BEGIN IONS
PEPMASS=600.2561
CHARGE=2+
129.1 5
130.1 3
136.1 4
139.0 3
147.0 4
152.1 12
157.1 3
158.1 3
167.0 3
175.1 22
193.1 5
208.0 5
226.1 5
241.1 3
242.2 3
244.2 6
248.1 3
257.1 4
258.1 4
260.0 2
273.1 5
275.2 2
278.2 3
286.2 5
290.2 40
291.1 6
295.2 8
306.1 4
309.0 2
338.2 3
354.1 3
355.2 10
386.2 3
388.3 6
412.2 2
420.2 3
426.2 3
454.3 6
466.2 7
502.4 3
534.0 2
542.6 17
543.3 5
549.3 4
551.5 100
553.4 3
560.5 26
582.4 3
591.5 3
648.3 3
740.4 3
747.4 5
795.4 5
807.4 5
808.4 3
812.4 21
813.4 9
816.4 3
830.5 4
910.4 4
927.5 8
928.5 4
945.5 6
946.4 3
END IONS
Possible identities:
* RES(+79.97)VVSGDDR (very high, 99%)
Formula: C43H75N16O22P
Precursor mass error: -0.2 ppm
Explained intensity: 57%
Bond coverage: 7 of 9
Protein: Microtubule-associated protein 1B (Map1b, P14873)
Protein positions: 987-996
Observed mass: 1198.498 Da
Matched peaks:
  175.1 y_1
  290.2 y_2
  549.3 y_5
  648.3 y_6
  747.4 y_7
  286.2 b_2
  795.4 b_7
  910.4 b_8
  157.1 y_1-18
  816.4 y_8-98
  945.5 y_9-98
  355.2 b_3-98
  454.3 b_4-98
  553.4 b_5-98
  812.4 b_8-98
  927.5 b_9-98
  129.1 a_1
  258.1 a_2
  551.5 p-98(2+)
  813.4 b_8-98 iso1
  928.5 b_9-98 iso1
  946.4 y_9-98 iso1

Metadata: The biological source of the sample is Mus musculus. Mass spectrometer: Orbitrap Fusion Lumos. Fragment m/z values are accurate only to about 0.5.